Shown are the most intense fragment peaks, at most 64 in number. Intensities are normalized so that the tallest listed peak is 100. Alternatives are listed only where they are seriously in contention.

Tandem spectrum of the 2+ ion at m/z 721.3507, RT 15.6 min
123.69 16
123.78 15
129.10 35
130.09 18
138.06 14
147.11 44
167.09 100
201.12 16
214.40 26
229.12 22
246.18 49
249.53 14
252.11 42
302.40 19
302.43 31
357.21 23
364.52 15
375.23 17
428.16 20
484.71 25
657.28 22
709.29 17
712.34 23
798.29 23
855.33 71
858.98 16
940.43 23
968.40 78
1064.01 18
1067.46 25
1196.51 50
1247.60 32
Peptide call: H(cam)GNTDSEGIVEVK
Match probability: 80%
Not ruled out: (cam)-HGNTDSEGIVEVK (5%)
These differ only in where the modification sits.
Species: Homo sapiens
Measured neutral mass: 1440.687 Da
Peak assignments for the leading candidate: 147.11 y1, 246.18 y2, 375.23 y3, 1247.60 y12, 252.11 b2, 798.29 b7, 855.33 b8, 428.16 b8^2+, 968.40 b9, 484.71 b9^2+, 1067.46 b10, 1196.51 b11, 129.10 y1-H2O, 130.09 y1-NH3, 357.21 y3-H2O, 167.09 a1, 712.34 parent-H2O^2+, 201.12 internal VE-CO, 229.12 internal VE

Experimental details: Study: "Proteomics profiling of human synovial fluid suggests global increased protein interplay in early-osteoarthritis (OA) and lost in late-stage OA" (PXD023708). The sample originates from Homo sapiens. Sample conditions: material: synovial fluid; clinical group: knee osteoarthritis. Protease for the digest: trypsin. Spectra were acquired by HCD fragmentation; the instrument was Q Exactive HF-X.